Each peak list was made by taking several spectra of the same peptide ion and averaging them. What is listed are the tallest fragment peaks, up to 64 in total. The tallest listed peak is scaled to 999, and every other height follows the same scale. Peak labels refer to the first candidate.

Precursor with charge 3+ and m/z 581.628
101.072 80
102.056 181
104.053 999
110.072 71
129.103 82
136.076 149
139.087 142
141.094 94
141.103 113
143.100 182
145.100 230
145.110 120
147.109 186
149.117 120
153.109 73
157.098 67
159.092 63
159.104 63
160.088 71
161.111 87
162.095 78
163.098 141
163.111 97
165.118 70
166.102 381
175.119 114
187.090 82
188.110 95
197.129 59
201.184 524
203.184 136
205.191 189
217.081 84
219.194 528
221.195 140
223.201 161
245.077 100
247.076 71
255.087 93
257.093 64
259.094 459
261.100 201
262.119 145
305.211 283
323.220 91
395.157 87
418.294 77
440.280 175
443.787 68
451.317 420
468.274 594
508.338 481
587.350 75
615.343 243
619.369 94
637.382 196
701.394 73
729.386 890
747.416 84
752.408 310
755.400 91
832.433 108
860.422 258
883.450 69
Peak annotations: y1 = 451.317 | y2 = 508.338 | y3 = 637.382 | y4 = 752.408 | y5 = 883.450 | b1 = 468.274 | b2 = 615.343 | b3 = 729.386 | b4 = 860.422 | y3-H2O = 619.369 | a1 = 440.280 | a2 = 587.350 | a3 = 701.394 | a4 = 832.433 | int(DE-CO) = 217.081 | int(DE) = 245.077 | int(MD) = 247.076 | int(FN) = 262.119 | immonium E = 102.056 | immonium M = 104.053 | immonium Y = 136.076 | whole tag = 305.211
Likeliest peptide: [iTRAQ8plex]-YFNMMDEGK[iTRAQ8plex], secure
PTMs: an iTRAQ 8-plex tag on the N-terminus and an iTRAQ 8-plex tag on K9
Calculated mass: 1741.8629 Da

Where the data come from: Organism: Escherichia coli. MS/MS fragmentation: HCD.